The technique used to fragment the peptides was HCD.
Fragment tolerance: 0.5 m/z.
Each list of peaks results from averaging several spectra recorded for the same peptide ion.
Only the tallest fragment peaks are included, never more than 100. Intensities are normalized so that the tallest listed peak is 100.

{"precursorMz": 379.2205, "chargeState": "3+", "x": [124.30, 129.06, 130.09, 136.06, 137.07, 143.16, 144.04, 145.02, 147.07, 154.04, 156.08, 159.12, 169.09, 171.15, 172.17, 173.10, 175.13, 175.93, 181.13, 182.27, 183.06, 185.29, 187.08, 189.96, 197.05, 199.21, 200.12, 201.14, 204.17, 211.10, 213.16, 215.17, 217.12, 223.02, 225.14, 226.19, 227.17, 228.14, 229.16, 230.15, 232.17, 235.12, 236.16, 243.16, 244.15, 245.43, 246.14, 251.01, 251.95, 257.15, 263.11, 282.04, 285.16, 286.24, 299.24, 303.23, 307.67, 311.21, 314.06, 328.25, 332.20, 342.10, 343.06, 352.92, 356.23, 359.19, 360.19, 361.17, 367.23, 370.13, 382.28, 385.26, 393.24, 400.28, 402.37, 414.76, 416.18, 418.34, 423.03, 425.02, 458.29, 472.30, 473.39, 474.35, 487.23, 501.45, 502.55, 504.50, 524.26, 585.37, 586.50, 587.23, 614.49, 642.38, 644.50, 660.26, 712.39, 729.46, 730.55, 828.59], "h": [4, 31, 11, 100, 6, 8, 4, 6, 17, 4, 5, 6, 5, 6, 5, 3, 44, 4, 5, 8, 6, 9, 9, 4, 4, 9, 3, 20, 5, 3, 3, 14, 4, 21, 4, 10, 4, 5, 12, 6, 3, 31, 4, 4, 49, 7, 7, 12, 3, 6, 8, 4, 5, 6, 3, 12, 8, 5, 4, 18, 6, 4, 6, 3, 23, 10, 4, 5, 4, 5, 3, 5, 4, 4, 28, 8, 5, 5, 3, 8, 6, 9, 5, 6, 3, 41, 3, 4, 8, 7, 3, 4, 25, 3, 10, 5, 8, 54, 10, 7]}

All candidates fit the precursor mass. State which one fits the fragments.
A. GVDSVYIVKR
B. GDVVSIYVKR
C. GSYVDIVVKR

Candidate C: GSYVDIVVKR. A count of matched b and y ions gives 5 for A, 5 for B and 11 for C.

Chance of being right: 99%
Peak annotations:
Y immonium	136.06
b2	145.02
y1	175.13
y6^3+	244.15
y2	303.23
y5^2+	307.67
y6-H2O^2+	356.23
y3	402.37
b9-H2O^2+	472.30
y4	501.45
y4 M+1	502.55
y5	614.49
y6	729.46
y6 M+1	730.55
y7	828.59